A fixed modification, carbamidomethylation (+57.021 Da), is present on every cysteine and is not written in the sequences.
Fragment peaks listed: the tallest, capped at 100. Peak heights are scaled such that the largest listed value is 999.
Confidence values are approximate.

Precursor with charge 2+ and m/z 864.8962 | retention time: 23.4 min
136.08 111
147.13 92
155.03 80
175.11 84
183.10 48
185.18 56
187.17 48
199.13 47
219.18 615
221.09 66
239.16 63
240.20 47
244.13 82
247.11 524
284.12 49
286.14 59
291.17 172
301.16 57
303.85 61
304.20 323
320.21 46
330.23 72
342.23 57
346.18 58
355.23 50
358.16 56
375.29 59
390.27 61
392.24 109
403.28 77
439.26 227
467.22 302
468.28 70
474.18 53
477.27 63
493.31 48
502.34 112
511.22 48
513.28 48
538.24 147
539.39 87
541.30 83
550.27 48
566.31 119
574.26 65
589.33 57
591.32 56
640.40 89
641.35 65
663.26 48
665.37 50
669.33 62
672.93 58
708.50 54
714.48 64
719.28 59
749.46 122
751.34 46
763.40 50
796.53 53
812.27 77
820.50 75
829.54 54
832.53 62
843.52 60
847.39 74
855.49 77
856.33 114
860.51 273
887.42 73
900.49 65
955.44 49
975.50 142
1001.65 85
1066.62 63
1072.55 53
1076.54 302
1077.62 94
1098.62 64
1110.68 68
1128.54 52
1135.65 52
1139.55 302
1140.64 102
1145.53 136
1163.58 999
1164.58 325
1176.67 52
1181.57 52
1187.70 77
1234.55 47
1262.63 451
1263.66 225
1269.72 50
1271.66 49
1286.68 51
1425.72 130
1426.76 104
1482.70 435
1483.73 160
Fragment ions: 136.08 is immonium Y, 147.13 is y1, 219.18 is a2, 247.11 is b2, 286.14 is b3-H2O, 291.17 is y3, 304.20 is b3, 375.29 is y4-NH3, 392.24 is y4, 439.26 is a4, 467.22 is b4, 468.28 is b4 M+1, 538.24 is a5, 566.31 is b5, 640.40 is y6, 843.52 is y8-NH3, 860.51 is y8, 975.50 is y9, 1076.54 is y10, 1077.62 is y10 M+1, 1145.53 is y11-H2O, 1163.58 is y11, 1164.58 is y11 M+1, 1262.63 is y12, 1263.66 is y12 M+1, 1425.72 is y13, 1426.76 is y13 M+1, 1482.70 is y14, 1483.73 is y14 M+1
Peptide: M[Oxidation]VGYVSTDGYTFTGSK [confident, 99%]
Calculated monoisotopic mass: 1727.7713 Da
Backbone bonds with an ion: 11 of 15
Source protein: Flavodoxin (Nmar_1356, A9A2L3)
Position in protein: 121-136
Species: Nitrosopumilus maritimus
Precursor neutral mass: 1727.778 Da

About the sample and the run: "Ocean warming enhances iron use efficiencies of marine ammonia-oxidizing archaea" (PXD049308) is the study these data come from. Biological source: Nitrosopumilus maritimus SCM1. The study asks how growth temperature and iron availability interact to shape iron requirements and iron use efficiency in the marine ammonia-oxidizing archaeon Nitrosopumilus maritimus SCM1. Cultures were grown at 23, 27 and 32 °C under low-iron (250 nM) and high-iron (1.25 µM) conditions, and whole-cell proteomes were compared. The peptides result from digestion with trypsin. Data were collected on Orbitrap Fusion. Fragments were measured at unit resolution, so match them within 0.5 m/z.